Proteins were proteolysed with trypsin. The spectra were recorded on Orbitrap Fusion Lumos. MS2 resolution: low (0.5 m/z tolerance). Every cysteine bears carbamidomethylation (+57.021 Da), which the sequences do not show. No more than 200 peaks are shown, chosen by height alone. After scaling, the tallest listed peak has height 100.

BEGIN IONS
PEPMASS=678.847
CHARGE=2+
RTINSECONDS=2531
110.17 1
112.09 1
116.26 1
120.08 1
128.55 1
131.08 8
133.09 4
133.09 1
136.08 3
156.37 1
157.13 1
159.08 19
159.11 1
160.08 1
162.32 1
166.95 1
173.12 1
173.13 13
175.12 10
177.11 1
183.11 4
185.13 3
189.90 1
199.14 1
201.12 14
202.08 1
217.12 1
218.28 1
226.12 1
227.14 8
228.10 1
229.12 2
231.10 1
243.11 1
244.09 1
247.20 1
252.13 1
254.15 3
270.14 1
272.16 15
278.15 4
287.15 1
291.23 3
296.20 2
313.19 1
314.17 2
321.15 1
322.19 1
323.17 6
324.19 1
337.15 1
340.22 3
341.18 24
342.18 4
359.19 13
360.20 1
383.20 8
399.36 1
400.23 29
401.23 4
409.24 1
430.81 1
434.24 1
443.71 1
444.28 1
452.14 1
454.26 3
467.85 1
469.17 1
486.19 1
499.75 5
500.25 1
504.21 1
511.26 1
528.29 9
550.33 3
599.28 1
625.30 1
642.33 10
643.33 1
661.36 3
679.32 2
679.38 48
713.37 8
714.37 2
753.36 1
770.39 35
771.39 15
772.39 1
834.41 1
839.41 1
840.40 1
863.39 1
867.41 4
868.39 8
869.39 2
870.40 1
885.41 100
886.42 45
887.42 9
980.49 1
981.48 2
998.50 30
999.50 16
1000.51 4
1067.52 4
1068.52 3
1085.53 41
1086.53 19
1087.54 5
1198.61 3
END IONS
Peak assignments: 175.12 -> y1, 272.16 -> y2, 885.41 -> y8, 528.29 -> y10^2, 771.39 -> b8, 1085.53 -> b11, 254.15 -> y2-18, 867.41 -> y8-18, 868.39 -> y8-17, 454.26 -> b5-18, 1067.52 -> b11-18, 159.08 -> a2, 341.18 -> y3-18 or b4-18, 359.19 -> y3 or b4, 998.50 -> y9 or b10, 772.39 -> b8+i, 869.39 -> y8-17+i, 886.42 -> y8+i, 1086.53 -> b11+i
Top hit: ADDGLVEAARSPR
Match probability: 0.98
Next best: none
Elemental formula: C55H93N19O21; Share of listed intensity explained: 52%; Backbone bonds with an ion: 5 of 12; Neutral mass: 1355.679 Da; Residues whose order the peaks leave open: A1-D3, G4-L5, V6-A8, A9-S11